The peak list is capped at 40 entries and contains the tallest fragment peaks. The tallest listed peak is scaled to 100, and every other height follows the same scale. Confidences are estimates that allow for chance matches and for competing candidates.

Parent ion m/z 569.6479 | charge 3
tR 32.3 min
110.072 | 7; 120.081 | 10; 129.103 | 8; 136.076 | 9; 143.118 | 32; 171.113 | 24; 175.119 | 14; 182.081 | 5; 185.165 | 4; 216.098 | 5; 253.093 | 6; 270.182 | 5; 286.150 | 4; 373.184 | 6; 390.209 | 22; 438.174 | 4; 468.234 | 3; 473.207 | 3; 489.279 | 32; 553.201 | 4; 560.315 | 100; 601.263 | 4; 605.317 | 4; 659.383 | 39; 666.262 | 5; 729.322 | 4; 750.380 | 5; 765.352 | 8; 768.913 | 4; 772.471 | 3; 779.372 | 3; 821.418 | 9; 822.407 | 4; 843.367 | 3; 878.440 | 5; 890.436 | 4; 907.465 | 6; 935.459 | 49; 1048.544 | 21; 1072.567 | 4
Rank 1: AVVLDHDANIVAVSQR
ID confidence: 99%
Chemical formula: C73H123N23O24; Precursor mass error: +6.3 ppm; Share of listed intensity explained: 83%; Backbone bonds with an ion: 12 of 15; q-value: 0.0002; Order not shown by the fragments: A1-V2, L4-D5, S14-Q15
Annotation: imm(H) (110.072), a2 (143.118), b2 (171.113), y1 (175.119), internal SQ (216.098), internal DH (253.093), b3 (270.182), y2-17 (286.150), y3-17 (373.184), y3 (390.209), internal HDAN (438.174), b9(2+) (468.234), y4 (489.279), y5 (560.315), y11(2+) (605.317), y6 (659.383), b7 (750.380), y14(2+) (768.913), y7 (772.471), b8 (821.418), a9 (907.465), b9 (935.459), b10 (1048.544), y10 (1072.567)

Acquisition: The protein sample was treated with trypsin for digestion. Spectra were acquired by HCD fragmentation; the instrument was Q Exactive.